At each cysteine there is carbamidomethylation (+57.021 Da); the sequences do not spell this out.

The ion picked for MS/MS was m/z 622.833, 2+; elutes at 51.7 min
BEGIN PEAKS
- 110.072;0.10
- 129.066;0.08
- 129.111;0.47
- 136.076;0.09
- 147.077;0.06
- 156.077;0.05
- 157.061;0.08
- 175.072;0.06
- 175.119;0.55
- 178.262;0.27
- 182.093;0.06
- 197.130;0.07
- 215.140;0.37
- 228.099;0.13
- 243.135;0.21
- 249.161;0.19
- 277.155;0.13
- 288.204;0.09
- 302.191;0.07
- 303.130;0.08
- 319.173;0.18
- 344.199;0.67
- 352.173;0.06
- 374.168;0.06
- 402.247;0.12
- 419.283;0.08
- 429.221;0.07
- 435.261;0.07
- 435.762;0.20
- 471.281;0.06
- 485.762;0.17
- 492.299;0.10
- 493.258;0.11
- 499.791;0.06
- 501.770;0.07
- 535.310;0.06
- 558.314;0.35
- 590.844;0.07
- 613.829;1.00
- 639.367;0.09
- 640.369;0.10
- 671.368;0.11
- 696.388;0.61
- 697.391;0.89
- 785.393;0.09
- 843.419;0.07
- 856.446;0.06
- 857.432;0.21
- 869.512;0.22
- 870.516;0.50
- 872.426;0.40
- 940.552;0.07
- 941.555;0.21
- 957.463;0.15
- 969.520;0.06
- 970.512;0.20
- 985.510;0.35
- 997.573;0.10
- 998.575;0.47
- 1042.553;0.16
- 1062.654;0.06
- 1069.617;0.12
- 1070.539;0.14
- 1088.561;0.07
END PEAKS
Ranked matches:
* EILSDRENIR, 99%
Modified residues: none; Intensity explained: 37%; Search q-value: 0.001; Protein's organism: Rhizobium etli
Peaks accounted for: y1 +R (175.119), y2 +I (288.204), y3 +N (402.247), y5^2 +RE (344.199), y8^2 +LSD (501.770), y9^2 +I (558.314), b2 +EI (243.135), b7 (843.419), b8 +N (957.463), y6-17 (785.393), y7-17 (872.426), y8-17 (985.510), y8-17^2 (493.258), a2 (215.140), precursor-18^2 (613.829)

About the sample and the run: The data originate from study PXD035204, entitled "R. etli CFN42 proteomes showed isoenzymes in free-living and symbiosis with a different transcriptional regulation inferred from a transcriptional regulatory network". The sample originates from Rhizobium etli CFN 42. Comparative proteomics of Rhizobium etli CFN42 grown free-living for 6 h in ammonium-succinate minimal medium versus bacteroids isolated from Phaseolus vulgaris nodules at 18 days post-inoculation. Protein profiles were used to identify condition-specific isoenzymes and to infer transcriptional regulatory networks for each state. Conditions of this sample: strain: CFN42; material: free-living cells; setting: free-living culture; time: 6 h growth; medium: minimal medium with ammonium chloride and succinate. Enzyme: trypsin. Which instrument and fragmentation? LTQ and HCD.